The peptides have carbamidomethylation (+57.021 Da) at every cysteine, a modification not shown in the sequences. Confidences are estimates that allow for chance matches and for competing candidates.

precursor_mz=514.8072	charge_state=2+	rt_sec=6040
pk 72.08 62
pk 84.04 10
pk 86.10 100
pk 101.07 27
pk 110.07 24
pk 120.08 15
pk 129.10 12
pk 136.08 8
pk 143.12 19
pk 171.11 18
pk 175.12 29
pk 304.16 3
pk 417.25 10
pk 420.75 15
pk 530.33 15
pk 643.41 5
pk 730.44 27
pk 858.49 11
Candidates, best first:
1. VAQSLLIER (99%)
Modified residues: none
Elemental formula: C45H81N13O14
Monoisotopic mass: 1027.6026 Da
Precursor error: -2.7 ppm
Bond coverage: 7 of 8
Protein: Hydrolase (PP_1126, Q88NS8)
Order taken from the database: V1-A2
Interpreted peaks:
y1+ +R: 175.12
y2+ +E: 304.16
y3+ +I: 417.25
y4+ +L: 530.33
y5+ +L: 643.41
y6+ +S: 730.44
y7+ +Q: 858.49
b2+ +VA: 171.11
y7-H2O++: 420.75
a2+: 143.12
imm. V: 72.08
imm. E-H2O: 84.04
imm. L/I: 86.10
imm. Q: 101.07

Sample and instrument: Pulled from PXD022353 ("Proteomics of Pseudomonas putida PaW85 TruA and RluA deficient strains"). Taxonomy: Pseudomonas putida KT2440. Conditions of this sample: strain: PaW85 (KT2440 isogenic); material: whole cells; genotype: rluA deletion; medium: M9 glucose + casamino acids; time: mid-log phase. The proteins were cleaved with trypsin. Spectrometer: LTQ Orbitrap XL.